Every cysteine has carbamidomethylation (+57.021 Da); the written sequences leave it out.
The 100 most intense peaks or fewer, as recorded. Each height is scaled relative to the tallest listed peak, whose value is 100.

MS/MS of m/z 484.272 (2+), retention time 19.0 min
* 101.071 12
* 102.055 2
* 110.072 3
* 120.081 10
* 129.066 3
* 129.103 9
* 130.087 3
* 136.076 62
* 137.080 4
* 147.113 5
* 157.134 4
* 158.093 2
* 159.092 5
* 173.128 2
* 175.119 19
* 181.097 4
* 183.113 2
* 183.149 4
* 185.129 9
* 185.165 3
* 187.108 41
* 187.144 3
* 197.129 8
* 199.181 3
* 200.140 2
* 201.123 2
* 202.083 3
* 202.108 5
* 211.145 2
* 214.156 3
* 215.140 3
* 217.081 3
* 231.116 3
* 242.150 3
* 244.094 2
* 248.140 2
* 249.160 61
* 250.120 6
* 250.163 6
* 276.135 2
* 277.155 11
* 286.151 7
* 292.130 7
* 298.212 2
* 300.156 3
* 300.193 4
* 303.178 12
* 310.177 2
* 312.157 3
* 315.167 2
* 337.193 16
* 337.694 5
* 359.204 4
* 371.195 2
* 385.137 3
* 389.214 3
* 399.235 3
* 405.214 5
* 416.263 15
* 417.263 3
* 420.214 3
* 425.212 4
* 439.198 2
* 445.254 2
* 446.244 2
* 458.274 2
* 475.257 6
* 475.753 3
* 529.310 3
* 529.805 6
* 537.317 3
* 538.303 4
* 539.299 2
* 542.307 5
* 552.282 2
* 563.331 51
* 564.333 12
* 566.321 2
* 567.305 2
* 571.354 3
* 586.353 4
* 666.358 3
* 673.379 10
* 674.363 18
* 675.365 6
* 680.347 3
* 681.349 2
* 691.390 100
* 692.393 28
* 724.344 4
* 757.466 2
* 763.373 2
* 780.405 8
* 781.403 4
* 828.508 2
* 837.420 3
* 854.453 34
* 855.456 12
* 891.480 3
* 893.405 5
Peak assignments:
| m/z | ion |
|---|---|
| 175.119 | y1 +R |
| 303.178 | y2 +Q |
| 416.263 | y3 +I |
| 563.331 | y4 +F |
| 691.390 | y5 +Q |
| 854.453 | y6 +Y |
| 277.155 | b2 +LY |
| 405.214 | b3 +Q |
| 552.282 | b4 +F |
| 158.093 | y1-NH3 |
| 286.151 | y2-NH3 |
| 399.235 | y3-NH3 |
| 674.363 | y5-NH3 |
| 837.420 | y6-NH3 |
| 249.160 | a2 |
| 214.156 | IQ-CO internal |
| 242.150 | IQ internal |
| 248.140 | QF-CO internal |
| 276.135 | QF internal |
| 292.130 | YQ internal |
| 439.198 | YQF internal |
| 101.071 | Q immonium |
| 120.081 | F immonium |
| 136.076 | Y immonium |
| 137.080 | Y immonium iso1 |
| 250.163 | a2 iso1 |
| 417.263 | y3 iso1 |
| 564.333 | y4 iso1 |
| 675.365 | y5-NH3 iso1 |
| 692.393 | y5 iso1 |
| 855.456 | y6 iso1 |
Call: LYQFIQR 0.99
PTMs: none; Chemical formula: C46H70N12O11; Explained intensity: 64%; Bonds covered: 6 of 6; Source protein: Protoporphyrinogen IX dehydrogenase [quinone] (hemG, Q9KNI4); Neutral mass: 966.529 Da; Order not fixed by the main ion series: none

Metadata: The biological material was derived from Vibrio cholerae O1 biovar El Tor str. N16961. Digest: trypsin. Spectra from Orbitrap Fusion Lumos.